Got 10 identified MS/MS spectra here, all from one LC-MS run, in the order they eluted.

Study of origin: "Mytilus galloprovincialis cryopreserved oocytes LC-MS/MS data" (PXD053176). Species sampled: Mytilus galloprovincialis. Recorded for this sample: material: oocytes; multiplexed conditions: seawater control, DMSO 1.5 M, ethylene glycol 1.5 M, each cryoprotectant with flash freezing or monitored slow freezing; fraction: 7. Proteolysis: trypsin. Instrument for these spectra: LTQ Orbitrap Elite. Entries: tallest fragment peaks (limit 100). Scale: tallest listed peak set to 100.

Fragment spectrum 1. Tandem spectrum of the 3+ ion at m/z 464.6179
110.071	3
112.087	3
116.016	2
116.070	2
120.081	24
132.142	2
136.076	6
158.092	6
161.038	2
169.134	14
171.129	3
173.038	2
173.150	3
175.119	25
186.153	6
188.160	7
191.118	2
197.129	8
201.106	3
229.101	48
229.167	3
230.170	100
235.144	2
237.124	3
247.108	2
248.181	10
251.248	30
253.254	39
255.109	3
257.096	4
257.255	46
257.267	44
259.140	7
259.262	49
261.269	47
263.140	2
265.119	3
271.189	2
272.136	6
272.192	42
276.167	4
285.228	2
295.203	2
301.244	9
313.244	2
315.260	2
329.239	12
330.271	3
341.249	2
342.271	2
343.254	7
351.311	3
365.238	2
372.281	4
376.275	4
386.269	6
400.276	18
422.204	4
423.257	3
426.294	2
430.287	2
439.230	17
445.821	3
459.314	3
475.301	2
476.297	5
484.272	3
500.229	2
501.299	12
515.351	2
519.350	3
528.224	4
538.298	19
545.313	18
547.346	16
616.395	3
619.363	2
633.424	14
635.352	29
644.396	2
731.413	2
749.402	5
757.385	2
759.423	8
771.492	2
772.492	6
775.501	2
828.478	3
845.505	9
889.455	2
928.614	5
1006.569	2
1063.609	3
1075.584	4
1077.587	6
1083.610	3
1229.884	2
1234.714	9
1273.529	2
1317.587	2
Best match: [+229.1629]-VAFPDTK[+229.1629]R
Match confidence: fairly confident
Fragment annotation: 230.170 (cleaved tag) | 175.119 (y1) | 120.081 (immonium F) | 400.276 (b2) | 547.346 (b3) | 633.424 (y3) | 329.239 (b1) | 301.244 (a1) | 845.505 (y5) | 759.423 (b5) | 158.092 (y1-NH3) | 372.281 (a2) | 519.350 (a3) | 828.478 (y5-NH3) | 1063.609 (y7) | 112.087 (immonium R-NH3) | 423.257 (y5 2+) | 616.395 (y3-NH3) | 515.351 (y2-NH3) | 644.396 (b4)

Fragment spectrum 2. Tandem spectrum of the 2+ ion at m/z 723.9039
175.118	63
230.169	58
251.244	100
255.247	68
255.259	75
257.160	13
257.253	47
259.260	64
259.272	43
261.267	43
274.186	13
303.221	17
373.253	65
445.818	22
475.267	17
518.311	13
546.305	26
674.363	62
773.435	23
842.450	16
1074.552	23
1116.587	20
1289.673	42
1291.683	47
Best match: [+229.1629]-TGSAQVSVDVVR
Match confidence: confident
Fragment annotation: 373.253 (y3) | 175.118 (y1) | 674.363 (b5) | 230.169 (cleaved tag) | 546.305 (b4) | 1074.552 (b9) | 773.435 (b6) | 1116.587 (y11) | 303.221 (a1) | 475.267 (b3) | 842.450 (b7-H2O) | 518.311 (a4) | 274.186 (y2) | 257.160 (y2-NH3)

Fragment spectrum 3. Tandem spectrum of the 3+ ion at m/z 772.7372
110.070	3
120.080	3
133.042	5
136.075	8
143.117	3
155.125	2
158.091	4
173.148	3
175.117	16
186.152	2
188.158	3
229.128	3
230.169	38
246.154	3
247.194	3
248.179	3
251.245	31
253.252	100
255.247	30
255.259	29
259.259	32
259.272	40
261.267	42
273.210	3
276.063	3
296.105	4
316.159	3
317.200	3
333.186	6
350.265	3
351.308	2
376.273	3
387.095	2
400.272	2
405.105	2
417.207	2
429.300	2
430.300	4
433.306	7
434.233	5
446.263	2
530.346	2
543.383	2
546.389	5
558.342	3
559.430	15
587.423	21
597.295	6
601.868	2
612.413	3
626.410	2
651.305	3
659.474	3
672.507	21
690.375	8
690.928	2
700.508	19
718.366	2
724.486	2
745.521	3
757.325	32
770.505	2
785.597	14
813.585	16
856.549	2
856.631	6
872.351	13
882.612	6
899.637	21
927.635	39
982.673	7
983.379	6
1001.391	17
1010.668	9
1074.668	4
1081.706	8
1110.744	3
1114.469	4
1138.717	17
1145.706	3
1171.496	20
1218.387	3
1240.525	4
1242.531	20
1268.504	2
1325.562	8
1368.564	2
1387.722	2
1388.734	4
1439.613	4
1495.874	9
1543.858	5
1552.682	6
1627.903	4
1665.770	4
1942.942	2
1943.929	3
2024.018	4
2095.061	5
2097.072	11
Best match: [+229.1629]-K[+229.1629]LLNM[+15.9949]AGIEDC[+57.0215]YTSAR
Match confidence: confident
Fragment annotation: 927.635 (b4) | 230.169 (cleaved tag) | 757.325 (y6) | 587.423 (b1) | 672.507 (a2) | 899.637 (a4) | 1171.496 (y10) | 1242.531 (y11) | 700.508 (b2) | 1001.391 (y8) | 813.585 (b3) | 175.117 (y1) | 559.430 (a1) | 785.597 (a3) | 872.351 (y7) | 1010.668 (b5-CH4SO) | 1495.874 (b10-CH4SO) | 136.075 (immonium Y) | 1081.706 (b6-CH4SO) | 1325.562 (y12-CH4SO) | 597.295 (y5) | 983.379 (y8-H2O) | 333.186 (y3) | 133.042 (immonium C(cam)) | 434.233 (y4) | 158.091 (y1-NH3) | 1665.770 (y15-CH4SO) | 1114.469 (y9) | 1074.668 (b5) | 1439.613 (y13-CH4SO) | 229.128 (y2-NH3) | 316.159 (y3-NH3) | 246.154 (y2) | 1145.706 (b6) | 417.207 (y4-NH3) | 405.105 (int EDC[+57.0215]) | 387.095 (int EDC[+57.0215]-H2O) | 601.868 (b7 2+)

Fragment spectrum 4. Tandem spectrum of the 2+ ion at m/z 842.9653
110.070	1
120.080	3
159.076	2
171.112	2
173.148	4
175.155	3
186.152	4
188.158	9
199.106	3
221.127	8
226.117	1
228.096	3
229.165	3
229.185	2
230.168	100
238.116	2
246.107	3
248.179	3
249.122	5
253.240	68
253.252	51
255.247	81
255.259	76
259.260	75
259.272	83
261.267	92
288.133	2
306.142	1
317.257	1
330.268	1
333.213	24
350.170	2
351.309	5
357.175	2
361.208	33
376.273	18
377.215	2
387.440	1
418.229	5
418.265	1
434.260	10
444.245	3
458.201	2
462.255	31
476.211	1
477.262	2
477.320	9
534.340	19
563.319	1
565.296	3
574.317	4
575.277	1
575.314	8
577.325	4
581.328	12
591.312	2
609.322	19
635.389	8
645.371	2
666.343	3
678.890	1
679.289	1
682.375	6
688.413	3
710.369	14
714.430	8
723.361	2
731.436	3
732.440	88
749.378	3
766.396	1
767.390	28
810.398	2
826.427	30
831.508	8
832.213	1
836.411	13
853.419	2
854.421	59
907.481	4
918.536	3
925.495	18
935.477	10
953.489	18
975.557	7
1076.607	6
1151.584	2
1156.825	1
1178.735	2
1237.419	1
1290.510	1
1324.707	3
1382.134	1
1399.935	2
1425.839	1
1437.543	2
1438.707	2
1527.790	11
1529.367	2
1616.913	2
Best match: [+229.1629]-MTFTGSVPTGTK[+229.1629]
Match confidence: confident
Fragment annotation: 230.168 (cleaved tag) | 732.440 (y5) | 854.421 (b6) | 361.208 (b1) | 462.255 (b2) | 826.427 (a6) | 767.390 (b5) | 333.213 (a1) | 534.340 (y3) | 609.322 (b3) | 376.273 (y1) | 953.489 (b7) | 925.495 (a7) | 710.369 (b4) | 836.411 (b6-H2O) | 581.328 (a3) | 434.260 (a2) | 935.477 (b7-H2O) | 477.320 (y2) | 714.430 (y5-H2O) | 635.389 (y4) | 831.508 (y6) | 975.557 (y8) | 682.375 (a4) | 1076.607 (y9) | 749.378 (b5-H2O) | 444.245 (b2-H2O) | 228.096 (int TGS-H2O) | 918.536 (y7) | 246.107 (int TGS) | 120.080 (immonium F) | 591.312 (b3-H2O) | 357.175 (int PTGT) | 288.133 (int FTG-H2O) | 1151.584 (b9) | 350.170 (int TFT) | 306.142 (int FTG)

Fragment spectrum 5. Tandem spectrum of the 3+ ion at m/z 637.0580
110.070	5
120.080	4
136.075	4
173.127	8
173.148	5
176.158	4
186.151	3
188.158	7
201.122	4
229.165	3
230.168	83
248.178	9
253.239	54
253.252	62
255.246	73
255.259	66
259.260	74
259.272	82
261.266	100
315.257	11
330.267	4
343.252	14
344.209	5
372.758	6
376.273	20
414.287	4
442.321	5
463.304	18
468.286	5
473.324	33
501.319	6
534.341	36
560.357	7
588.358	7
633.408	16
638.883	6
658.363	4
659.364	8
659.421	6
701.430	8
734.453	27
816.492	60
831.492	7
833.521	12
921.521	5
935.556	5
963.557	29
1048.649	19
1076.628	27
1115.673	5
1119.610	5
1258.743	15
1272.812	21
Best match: [+229.1629]-NK[+229.1629]DFIVTVASK[+229.1629]
Match confidence: confident
Fragment annotation: 230.168 (cleaved tag) | 816.492 (b3) | 534.341 (y3) | 963.557 (b4) | 734.453 (y5) | 376.273 (y1) | 463.304 (y2) | 633.408 (y4) | 1258.743 (b7-H2O) | 833.521 (y6) | 588.358 (b6 2+) | 638.883 (b7 2+) | 344.209 (b1) | 120.080 (immonium F)

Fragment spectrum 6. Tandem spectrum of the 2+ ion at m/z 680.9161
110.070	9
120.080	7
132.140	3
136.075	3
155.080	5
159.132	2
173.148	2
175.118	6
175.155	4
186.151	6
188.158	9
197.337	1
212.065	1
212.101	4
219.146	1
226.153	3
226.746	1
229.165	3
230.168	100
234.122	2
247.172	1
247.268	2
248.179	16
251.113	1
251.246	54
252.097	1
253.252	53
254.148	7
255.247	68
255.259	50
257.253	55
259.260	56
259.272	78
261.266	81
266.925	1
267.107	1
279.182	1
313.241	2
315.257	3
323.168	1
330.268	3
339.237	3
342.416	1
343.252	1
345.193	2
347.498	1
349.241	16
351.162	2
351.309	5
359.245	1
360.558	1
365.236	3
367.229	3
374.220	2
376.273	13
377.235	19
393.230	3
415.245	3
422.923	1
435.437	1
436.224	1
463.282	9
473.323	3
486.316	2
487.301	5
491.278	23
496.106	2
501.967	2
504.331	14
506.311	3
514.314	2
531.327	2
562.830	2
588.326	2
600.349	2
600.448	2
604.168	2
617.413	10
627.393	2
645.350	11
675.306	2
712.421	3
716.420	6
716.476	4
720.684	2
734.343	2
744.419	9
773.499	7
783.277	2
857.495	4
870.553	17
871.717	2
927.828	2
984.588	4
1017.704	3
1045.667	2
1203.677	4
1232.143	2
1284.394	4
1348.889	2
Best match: [+229.1629]-FNPGVLQK[+229.1629]
Match confidence: confident
Fragment annotation: 230.168 (cleaved tag) | 491.278 (b2) | 377.235 (b1) | 870.553 (y6) | 349.241 (a1) | 504.331 (y2) | 376.273 (y1) | 645.350 (b4) | 617.413 (y3) | 744.419 (b5) | 463.282 (a2) | 120.080 (immonium F) | 773.499 (y5) | 716.420 (a5) | 487.301 (y2-NH3) | 857.495 (b6) | 716.476 (y4) | 984.588 (y7) | 588.326 (b3) | 486.316 (y2-H2O) | 359.245 (y1-NH3)

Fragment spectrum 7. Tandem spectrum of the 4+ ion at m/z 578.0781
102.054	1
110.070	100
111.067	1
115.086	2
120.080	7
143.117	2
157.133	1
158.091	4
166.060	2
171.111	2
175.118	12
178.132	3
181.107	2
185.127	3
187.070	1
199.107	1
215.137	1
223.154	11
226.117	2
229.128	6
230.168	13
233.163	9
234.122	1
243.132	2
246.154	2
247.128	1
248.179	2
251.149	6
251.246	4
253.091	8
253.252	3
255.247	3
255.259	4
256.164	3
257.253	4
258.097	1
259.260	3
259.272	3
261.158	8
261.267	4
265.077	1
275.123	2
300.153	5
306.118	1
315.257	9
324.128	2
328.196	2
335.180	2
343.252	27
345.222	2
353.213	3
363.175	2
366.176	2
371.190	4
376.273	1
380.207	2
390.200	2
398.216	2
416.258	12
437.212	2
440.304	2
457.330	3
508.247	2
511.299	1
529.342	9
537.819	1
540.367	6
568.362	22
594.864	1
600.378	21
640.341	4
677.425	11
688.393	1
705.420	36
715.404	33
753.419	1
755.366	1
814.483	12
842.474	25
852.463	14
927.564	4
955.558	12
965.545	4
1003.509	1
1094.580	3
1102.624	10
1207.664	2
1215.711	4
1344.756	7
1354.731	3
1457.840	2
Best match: [+229.1629]-IPQHHIFLELHDAIAVAR
Match confidence: confident
Fragment annotation: 110.070 (immonium H) | 705.420 (b4) | 715.404 (y7) | 343.252 (b1) | 842.474 (b5) | 568.362 (b3) | 600.378 (y6) | 852.463 (y8) | 230.168 (cleaved tag) | 175.118 (y1) | 416.258 (y4) | 955.558 (b6) | 814.483 (a5) | 223.154 (int HI-CO) | 677.425 (a4) | 1102.624 (b7) | 233.163 (int IF-CO) | 315.257 (a1) | 529.342 (y5) | 253.091 (int HD) | 261.158 (int IF) | 1344.756 (b9) | 120.080 (immonium F) | 540.367 (a3) | 251.149 (int HI) | 229.128 (y2-NH3) | 300.153 (int DAI) | 965.545 (y9) | 1215.711 (b8) | 927.564 (a6) | 158.091 (y1-NH3) | 371.190 (int DAIA) | 353.213 (b4 2+) | 256.164 (int AIA) | 1354.731 (y12) | 185.127 (int AI) | 1094.580 (y10) | 366.176 (int LHD) | 328.196 (y3-NH3) | 345.222 (y3) | 390.200 (int FLE) | 437.212 (int LHDA) | 398.216 (int HIF) | 324.128 (int HDA) | 440.304 (b2) | 243.132 (int LE) | 363.175 (int PQH) | 171.111 (int AV) | 246.154 (y2) | 1457.840 (b10) | 275.123 (int HH) | 226.117 (int PQ) | 143.117 (int AV-CO) | 1207.664 (y11) | 247.128 (int HH-CO) | 187.070 (int DA) | 511.299 (int HIFL) | 157.133 (int AI-CO) | 215.137 (int LE-CO) | 688.393 (b4-NH3) | 102.054 (immonium E)

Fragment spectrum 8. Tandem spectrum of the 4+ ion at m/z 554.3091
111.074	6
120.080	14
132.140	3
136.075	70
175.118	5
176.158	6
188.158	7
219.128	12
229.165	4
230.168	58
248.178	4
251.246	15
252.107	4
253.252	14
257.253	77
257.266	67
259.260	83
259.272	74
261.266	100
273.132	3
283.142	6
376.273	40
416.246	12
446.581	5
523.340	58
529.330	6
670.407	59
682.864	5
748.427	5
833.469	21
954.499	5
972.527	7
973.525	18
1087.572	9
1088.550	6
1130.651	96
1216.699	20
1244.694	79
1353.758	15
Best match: [+229.1629]-WIK[+229.1629]EDNHYFFK[+229.1629]
Match confidence: confident
Fragment annotation: 1130.651 (b5) | 1244.694 (b6) | 136.075 (immonium Y) | 670.407 (y3) | 523.340 (y2) | 230.168 (cleaved tag) | 376.273 (y1) | 833.469 (y4) | 1216.699 (a6) | 120.080 (immonium F) | 416.246 (b1) | 529.330 (b2) | 682.864 (b7-NH3 2+) | 252.107 (int NH)

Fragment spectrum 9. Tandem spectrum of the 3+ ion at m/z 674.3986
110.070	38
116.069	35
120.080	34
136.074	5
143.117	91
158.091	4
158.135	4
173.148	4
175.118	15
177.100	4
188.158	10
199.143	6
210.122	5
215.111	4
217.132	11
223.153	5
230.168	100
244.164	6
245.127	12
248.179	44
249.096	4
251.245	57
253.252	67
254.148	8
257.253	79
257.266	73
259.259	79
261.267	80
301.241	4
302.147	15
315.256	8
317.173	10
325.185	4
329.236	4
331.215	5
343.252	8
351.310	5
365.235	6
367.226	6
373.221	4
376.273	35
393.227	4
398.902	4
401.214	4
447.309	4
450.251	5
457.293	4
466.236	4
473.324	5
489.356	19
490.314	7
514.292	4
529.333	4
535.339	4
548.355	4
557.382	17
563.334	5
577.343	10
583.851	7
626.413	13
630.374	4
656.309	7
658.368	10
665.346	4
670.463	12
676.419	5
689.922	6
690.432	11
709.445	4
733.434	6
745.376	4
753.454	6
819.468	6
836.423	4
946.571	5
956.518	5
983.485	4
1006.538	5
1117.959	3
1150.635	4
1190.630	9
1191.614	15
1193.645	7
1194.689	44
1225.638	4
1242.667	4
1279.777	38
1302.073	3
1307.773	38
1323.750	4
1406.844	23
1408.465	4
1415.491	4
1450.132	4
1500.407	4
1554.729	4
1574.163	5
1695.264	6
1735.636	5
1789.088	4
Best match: [+229.1629]-VQHK[+229.1629]ENLVVPFGVP
Match confidence: confident
Fragment annotation: 230.168 (cleaved tag) | 1194.689 (b6) | 1307.773 (b7) | 110.070 (immonium H) | 1279.777 (a7) | 116.069 (y1) | 120.080 (immonium F) | 1406.844 (b8) | 254.148 (y3-H2O) | 753.454 (b9 2+) | 457.293 (b2) | 329.236 (b1) | 401.214 (y4-H2O) | 301.241 (a1)
Probable second peptide in the scan: [+229.1629]-TLLIFEHQPYTAK[+229.1629], charge 3, m/z 673.72; its peaks: 376.273 (y1) | 447.309 (y2) | 548.355 (y3) | 557.382 (b3) | 670.463 (b4) | 946.571 (b6)

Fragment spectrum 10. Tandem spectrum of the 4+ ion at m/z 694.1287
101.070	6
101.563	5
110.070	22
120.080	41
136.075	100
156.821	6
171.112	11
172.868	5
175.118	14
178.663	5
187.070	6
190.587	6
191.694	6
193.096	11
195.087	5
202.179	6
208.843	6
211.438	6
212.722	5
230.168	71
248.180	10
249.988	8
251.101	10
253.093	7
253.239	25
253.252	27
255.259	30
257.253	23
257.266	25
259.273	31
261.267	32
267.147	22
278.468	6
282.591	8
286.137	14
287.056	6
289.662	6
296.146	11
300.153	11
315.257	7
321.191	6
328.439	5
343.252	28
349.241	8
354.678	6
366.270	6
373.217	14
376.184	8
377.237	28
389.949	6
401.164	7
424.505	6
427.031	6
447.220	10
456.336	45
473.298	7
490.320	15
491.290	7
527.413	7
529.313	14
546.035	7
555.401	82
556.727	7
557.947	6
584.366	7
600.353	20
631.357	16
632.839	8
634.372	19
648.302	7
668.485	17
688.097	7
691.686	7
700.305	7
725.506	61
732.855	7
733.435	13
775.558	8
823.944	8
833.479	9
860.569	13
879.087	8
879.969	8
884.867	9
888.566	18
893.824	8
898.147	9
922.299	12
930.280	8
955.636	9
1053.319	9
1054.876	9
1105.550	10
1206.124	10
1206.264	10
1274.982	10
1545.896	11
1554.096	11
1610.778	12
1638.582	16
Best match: [+229.1629]-LLVIGYITDYESDQGFK[+229.1629]PTR
Match confidence: confident
Fragment annotation: 136.075 (immonium Y) | 555.401 (b3) | 230.168 (cleaved tag) | 725.506 (b5) | 456.336 (b2) | 120.080 (immonium F) | 343.252 (b1) | 888.566 (b6) | 668.485 (b4) | 175.118 (y1) | 373.217 (y3) | 860.569 (a6) | 632.839 (y9 2+) | 527.413 (a3) | 315.257 (a1) | 557.947 (y12 3+) | 101.070 (immonium Q)